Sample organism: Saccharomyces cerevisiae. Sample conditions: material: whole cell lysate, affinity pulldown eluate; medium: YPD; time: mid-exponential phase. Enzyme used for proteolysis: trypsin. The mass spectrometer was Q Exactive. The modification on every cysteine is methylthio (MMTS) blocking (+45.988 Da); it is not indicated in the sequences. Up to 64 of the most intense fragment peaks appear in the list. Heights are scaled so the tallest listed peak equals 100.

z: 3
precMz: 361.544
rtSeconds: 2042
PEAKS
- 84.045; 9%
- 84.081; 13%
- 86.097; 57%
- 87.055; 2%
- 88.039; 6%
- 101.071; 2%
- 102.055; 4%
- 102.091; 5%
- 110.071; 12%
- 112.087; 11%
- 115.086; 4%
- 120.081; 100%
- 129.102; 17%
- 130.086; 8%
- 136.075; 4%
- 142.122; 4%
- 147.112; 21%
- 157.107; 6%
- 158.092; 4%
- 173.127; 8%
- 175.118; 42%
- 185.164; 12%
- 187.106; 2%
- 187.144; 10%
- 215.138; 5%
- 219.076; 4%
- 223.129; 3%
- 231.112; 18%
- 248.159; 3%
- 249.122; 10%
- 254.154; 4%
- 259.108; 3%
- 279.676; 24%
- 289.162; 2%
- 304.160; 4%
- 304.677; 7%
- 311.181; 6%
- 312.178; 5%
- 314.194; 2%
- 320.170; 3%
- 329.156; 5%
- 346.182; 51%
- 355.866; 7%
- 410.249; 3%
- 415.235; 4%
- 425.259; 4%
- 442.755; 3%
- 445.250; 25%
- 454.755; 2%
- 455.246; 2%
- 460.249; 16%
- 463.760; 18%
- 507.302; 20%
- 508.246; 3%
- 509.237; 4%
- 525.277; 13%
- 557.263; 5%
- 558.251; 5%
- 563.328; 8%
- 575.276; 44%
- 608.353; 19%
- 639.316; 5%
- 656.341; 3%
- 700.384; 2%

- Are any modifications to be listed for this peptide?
  No, none.

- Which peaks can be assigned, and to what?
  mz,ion
86.10,immonium L/I
87.06,immonium N
88.04,immonium D
112.09,immonium R-NH3
157.11,y1-H2O
158.09,y1-NH3
175.12,y1
279.68,y4++
311.18,b3
314.19,y2-NH3
355.87,p-NH3+++
410.25,b4
415.24,y7++
454.76,b8++
455.25,y8-NH3++
463.76,y8++
508.25,b5-NH3
525.28,b5
639.32,b6
656.34,y5-NH3

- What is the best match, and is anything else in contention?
    RPGVDNLRR, 99%